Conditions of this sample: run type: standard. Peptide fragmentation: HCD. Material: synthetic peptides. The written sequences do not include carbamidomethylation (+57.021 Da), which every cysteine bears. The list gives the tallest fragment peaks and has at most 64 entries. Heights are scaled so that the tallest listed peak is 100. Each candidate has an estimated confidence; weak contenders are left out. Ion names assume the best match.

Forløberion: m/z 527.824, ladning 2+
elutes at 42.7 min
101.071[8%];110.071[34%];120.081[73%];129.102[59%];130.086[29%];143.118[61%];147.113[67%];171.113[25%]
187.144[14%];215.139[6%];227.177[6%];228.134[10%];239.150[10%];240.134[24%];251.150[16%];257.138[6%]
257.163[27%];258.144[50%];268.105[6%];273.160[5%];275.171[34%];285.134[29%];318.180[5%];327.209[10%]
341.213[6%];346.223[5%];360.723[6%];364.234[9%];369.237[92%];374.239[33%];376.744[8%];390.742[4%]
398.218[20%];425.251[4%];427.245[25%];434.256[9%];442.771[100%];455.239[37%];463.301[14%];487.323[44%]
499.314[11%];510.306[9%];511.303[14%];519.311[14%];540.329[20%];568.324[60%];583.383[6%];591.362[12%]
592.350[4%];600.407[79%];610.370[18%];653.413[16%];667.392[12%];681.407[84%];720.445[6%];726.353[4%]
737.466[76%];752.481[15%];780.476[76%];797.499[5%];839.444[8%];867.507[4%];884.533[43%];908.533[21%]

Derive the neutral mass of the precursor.
Result 1053.633 Da; calc: (m/z − 1.00728) × 2.

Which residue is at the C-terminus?
Residue: lysine (K).

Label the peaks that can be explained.
101.071 -> Imm-Q | 110.071 -> Imm-H | 120.081 -> Imm-F | 129.102 -> y(1)-H2O | 130.086 -> y(1)-NH3 | 143.118 -> a(2) | 147.113 -> y(1) | 171.113 -> b(2) | 227.177 -> int LL | 228.134 -> int VQ | 251.150 -> int HL | 257.138 -> int FH-CO | 257.163 -> y(2)-H2O | 258.144 -> y(2)-NH3 | 275.171 -> y(2) | 285.134 -> int FH | 318.180 -> b(3) | 360.723 -> y(6)-NH3++ | 364.234 -> int HLL | 369.237 -> y(6)++ | 374.239 -> y(3) | 390.742 -> b(7)++ | 398.218 -> int LFH | 427.245 -> a(4) | 434.256 -> y(7)-NH3++ | 442.771 -> y(7)++ | 455.239 -> b(4) | 463.301 -> int HLLV | 487.323 -> y(4) | 499.314 -> y(8)++ | 511.303 -> int LFHL | 519.311 -> precursor-NH3++ | 540.329 -> a(5) | 568.324 -> b(5) | 583.383 -> y(5)-NH3 | 600.407 -> y(5) | 653.413 -> a(6) | 681.407 -> b(6) | 720.445 -> y(6)-NH3 | 737.466 -> y(6) | 752.481 -> a(7) | 780.476 -> b(7) | 867.507 -> y(7)-NH3 | 884.533 -> y(7) | 908.533 -> b(8)

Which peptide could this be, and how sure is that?
GLFHLLVQK
Confidence: very strong, 99%

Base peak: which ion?
The signal at m/z 442.771 corresponds to y(7)++, namely the last 7 residues (FHLLVQK), charge 2+.